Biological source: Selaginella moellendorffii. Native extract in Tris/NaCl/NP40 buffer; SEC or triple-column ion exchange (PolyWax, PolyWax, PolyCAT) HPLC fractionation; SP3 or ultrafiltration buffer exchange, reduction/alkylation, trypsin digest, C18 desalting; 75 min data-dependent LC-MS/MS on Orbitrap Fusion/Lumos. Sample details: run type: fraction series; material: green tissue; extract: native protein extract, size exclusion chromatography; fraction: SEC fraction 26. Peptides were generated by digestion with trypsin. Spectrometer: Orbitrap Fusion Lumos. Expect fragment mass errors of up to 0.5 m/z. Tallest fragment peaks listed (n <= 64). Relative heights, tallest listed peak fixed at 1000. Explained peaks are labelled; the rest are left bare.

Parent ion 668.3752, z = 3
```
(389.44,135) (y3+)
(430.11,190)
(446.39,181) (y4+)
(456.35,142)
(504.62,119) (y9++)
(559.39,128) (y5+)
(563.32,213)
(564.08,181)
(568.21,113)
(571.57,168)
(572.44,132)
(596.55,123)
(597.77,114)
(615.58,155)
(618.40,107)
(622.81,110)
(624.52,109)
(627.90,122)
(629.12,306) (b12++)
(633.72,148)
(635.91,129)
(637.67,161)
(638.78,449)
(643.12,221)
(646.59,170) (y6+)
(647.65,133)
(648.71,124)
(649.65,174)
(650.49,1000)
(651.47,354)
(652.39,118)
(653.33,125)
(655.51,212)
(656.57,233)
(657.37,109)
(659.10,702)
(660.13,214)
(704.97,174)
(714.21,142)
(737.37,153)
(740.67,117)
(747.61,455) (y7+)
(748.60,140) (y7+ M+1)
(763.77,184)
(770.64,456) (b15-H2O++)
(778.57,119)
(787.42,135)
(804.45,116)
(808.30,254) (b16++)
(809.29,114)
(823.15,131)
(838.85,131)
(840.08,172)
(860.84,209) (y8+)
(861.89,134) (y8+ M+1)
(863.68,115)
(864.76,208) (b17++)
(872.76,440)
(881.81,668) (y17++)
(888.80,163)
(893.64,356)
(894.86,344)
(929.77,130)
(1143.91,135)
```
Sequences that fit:
1) IQPALESVASFLTSLGLEK	0.99
Modified residues: none; Molecular formula: C91H151N21O29; Calculated mass: 2002.0987 Da; Precursor error: +2.5 ppm; Share of listed intensity explained: 26%; Bonds covered: 9 of 18